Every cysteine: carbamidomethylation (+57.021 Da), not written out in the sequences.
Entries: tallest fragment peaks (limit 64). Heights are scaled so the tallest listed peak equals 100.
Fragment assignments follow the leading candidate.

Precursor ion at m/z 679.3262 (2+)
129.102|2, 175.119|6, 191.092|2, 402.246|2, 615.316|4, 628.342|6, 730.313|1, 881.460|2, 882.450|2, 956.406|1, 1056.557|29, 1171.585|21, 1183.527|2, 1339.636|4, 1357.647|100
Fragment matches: y1 (175.119), y3 (402.246), y5 (628.342), y10 (1056.557), y11 (1171.585), b8 (730.313), b10 (956.406), b12 (1183.527), y8-NH3 (881.460), p (1357.647)
Suggested sequence: ADDGTGGRPEVQR
Confidence in the match: 90%
Lower-ranked matches: none
Formula: C53H88N20O22 | Precursor error: -0.3 ppm | From protein: Flavin-dependent monooxygenase (hpxO4, A0ABY3Z6R4) | Position in protein: 91-103 | Organism: Streptomyces rimosus | Precursor neutral mass: 1356.638 Da | Residues whose order the peaks leave open: A1-D2, G4-R8, P9-E10, V11-Q12

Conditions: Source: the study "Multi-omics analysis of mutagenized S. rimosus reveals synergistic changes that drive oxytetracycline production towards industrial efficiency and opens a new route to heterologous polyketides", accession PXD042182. Source organism: Streptomyces rimosus subsp. rimosus. Recorded for this sample: material: cells. The peptides result from digestion with trypsin. Instrument of acquisition: Q Exactive HF. Fragment peaks have been charge-reduced to 1+ wherever their charge could be determined.